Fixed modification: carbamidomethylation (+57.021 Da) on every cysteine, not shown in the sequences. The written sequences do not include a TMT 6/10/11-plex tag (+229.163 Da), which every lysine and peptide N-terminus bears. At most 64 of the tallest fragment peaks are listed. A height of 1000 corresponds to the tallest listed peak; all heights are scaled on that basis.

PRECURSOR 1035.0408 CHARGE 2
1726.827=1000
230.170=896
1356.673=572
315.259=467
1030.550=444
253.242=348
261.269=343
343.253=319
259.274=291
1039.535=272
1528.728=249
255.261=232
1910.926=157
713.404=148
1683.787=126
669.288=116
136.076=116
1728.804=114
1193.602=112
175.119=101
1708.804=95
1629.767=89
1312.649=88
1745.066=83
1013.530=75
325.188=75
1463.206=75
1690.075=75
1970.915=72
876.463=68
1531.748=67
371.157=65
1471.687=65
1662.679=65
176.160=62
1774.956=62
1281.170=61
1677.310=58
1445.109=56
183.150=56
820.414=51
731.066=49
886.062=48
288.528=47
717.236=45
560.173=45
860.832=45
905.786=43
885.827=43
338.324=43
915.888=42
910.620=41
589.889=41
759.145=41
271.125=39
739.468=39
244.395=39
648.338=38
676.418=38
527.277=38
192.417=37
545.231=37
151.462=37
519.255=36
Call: LPTGDYYPINTEITSR (confidence 0.99)
Mods: only the fixed ones
Explained intensity: 60%
From protein: Uncharacterized protein (MGAL_10B059456, A0A8B6EXX5)
Location: 1256-1271
Observed mass: 2068.067 Da
Stretches of unproven order: P8-I9, N10-S15
Assignments:
1726.827=1000 = y(15)
230.170=896 = tag ion
1356.673=572 = y(11)
315.259=467 = a(1)
1030.550=444 = y(9)
253.242=348 = ?
261.269=343 = ?
343.253=319 = b(1)
259.274=291 = ?
1039.535=272 = b(7)
1528.728=249 = y(13)
255.261=232 = ?
1910.926=157 = ?
713.404=148 = b(5)
1683.787=126 = ?
669.288=116 = ?
136.076=116 = immonium Y
1728.804=114 = ?
1193.602=112 = y(10)
175.119=101 = y(1)
1708.804=95 = y(15)-H2O
1629.767=89 = y(14)
1312.649=88 = ?
1745.066=83 = ?
1013.530=75 = y(9)-NH3
325.188=75 = internal PIN
1463.206=75 = ?
1690.075=75 = ?
1970.915=72 = ?
876.463=68 = b(6)
1531.748=67 = ?
371.157=65 = internal PTGD
1471.687=65 = y(12)
1662.679=65 = ?
176.160=62 = ?
1774.956=62 = ?
1281.170=61 = ?
1677.310=58 = ?
1445.109=56 = ?
183.150=56 = ?
820.414=51 = y(7)
731.066=49 = ?
886.062=48 = ?
288.528=47 = ?
717.236=45 = ?
560.173=45 = ?
860.832=45 = ?
905.786=43 = ?
885.827=43 = ?
338.324=43 = ?
915.888=42 = ?
910.620=41 = ?
589.889=41 = ?
759.145=41 = ?
271.125=39 = ?
739.468=39 = ?
244.395=39 = ?
648.338=38 = ?
676.418=38 = ?
527.277=38 = ?
192.417=37 = ?
545.231=37 = ?
151.462=37 = ?
519.255=36 = ?

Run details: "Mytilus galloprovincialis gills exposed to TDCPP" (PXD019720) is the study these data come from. This one is from Mytilus galloprovincialis. The sample: run type: fraction series; material: gills; mixed conditions: control, solvent control (acetone) and TDCPP 10 µg/L at 7 and 28 days; extract: high pH reversed-phase peptide fraction; fraction: fraction 4. Cleavage enzyme: trypsin. Data acquired on LTQ Orbitrap Elite.